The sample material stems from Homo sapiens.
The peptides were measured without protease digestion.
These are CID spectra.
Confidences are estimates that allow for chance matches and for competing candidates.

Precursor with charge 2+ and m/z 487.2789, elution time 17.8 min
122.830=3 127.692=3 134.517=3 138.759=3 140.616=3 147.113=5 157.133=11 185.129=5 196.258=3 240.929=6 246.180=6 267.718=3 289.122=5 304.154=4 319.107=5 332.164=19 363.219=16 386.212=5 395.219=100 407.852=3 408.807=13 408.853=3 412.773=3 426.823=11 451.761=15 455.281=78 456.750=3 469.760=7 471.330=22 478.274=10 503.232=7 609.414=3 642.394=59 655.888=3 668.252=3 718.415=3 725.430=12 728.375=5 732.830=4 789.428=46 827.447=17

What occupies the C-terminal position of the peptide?
K, that is, lysine.

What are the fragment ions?
395.219 y7++
455.281 prec-CH4SO++
642.394 y6
789.428 y7
471.330 y4
332.164 b3
827.447 b8
363.219 y7-CH4SO++
451.761 y8++
725.430 y7-CH4SO
157.133 a2
478.274 prec-H2O++
503.232 b5
246.180 y2
147.113 y1
185.129 b2
319.107 internal M(ox)GN
728.375 b7

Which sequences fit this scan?
1) AIM(ox)GNPKVK [secure]